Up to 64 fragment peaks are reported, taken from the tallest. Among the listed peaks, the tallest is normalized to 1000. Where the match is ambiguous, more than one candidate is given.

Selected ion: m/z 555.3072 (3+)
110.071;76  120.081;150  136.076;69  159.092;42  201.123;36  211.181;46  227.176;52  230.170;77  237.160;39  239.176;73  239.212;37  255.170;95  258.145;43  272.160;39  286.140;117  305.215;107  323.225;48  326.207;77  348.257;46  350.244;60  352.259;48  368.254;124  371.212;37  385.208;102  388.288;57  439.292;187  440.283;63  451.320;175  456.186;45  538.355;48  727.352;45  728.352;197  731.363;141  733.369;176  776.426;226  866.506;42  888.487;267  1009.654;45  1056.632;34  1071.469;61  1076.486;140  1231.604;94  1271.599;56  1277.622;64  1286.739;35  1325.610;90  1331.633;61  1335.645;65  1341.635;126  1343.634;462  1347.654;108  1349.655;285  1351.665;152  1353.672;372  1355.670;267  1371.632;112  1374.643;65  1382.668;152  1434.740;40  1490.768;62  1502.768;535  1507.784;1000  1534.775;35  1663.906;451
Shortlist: not identified

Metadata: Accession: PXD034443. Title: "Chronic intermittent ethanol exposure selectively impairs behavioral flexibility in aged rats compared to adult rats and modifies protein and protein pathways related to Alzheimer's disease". Source organism: Rattus norvegicus. The protease used was trypsin. The data come from Q Exactive HF.